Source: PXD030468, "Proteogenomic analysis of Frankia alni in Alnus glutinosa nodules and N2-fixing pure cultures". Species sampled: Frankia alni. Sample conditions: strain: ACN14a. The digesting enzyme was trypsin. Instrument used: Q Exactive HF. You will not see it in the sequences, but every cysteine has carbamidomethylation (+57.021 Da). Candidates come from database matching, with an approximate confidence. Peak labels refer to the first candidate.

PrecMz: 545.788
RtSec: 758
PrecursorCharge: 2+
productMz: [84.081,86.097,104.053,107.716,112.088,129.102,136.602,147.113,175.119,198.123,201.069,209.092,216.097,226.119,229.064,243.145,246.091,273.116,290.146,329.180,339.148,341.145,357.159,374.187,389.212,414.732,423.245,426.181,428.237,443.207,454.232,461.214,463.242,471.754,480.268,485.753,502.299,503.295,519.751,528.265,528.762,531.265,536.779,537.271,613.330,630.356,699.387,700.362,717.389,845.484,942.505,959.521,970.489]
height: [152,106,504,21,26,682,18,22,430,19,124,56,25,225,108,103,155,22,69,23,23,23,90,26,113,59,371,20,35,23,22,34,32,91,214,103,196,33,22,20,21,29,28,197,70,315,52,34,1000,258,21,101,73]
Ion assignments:
imm K-NH3: 84.081
imm L/I: 86.097
imm M: 104.053
imm R-NH3: 112.088
y1: 175.119
internal SQ: 216.097
b2-NH3: 229.064
internal NK: 243.145
b2: 246.091
y2-NH3: 273.116
y2: 290.146
internal SQL: 329.180
b3-NH3: 357.159
b3: 374.187
y3: 389.212
y7-NH3++: 414.732
y7++: 423.245
b4-H2O: 443.207
b4: 461.214
y8-NH3++: 471.754
y8++: 480.268
y4: 502.299
precursor-H2O++: 536.779
precursor-NH3++: 537.271
y5-NH3: 613.330
y5: 630.356
y6-NH3: 700.362
y6: 717.389
y7: 845.484
y8-NH3: 942.505
y8: 959.521
Assignment: MNKSQLVDR [near certain]
PTMs: none | Elemental formula: C44H79N15O15S | Calculated mass: 1089.5601 Da | Cleavages seen: 8 of 8 | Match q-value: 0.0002 | Taxon: Frankia alni | Neutral mass: 1089.561 Da